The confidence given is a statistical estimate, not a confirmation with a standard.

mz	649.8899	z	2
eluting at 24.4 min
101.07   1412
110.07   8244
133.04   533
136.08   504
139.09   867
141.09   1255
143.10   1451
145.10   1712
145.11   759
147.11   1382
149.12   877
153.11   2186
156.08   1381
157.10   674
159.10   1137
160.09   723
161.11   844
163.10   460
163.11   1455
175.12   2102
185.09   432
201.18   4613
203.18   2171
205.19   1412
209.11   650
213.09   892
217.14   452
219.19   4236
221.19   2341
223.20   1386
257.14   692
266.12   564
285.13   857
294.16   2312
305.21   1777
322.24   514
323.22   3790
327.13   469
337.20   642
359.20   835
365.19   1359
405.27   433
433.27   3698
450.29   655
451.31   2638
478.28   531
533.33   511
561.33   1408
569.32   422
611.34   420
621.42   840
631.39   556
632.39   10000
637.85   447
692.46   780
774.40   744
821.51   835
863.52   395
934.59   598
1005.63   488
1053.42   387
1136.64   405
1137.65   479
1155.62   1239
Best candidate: VGHALEAGLK[iTRAQ8plex] [secure, 99%]
Theoretical neutral mass: 1297.7661 Da
Mass error: -0.6 ppm
Bond coverage: 7 of 9
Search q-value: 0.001
Protein: Triosephosphate isomerase (TIM, K0E682)
Location: 114-123
Organism: Penaeus vannamei
Observed mass: 1297.765 Da
Residues whose order the peaks leave open: V1-G2, G8-L9
Interpreted peaks:
mz,ion
110.07,immonium H
139.09,b2-H2O
157.10,b2
266.12,int. GHA
294.16,b3
337.20,a4
365.19,b4
451.31,y1
478.28,b5
621.42,y3
692.46,y4
821.51,y5
934.59,y6
1005.63,y7

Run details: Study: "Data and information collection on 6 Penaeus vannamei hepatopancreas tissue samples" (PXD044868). Sample: Penaeus vannamei. The sample: material: hepatopancreas; treatment: white spot syndrome virus infection; time: 12 h post infection. Proteins were subjected to digestion with trypsin. The experiment used Q Exactive HF as its mass spectrometer.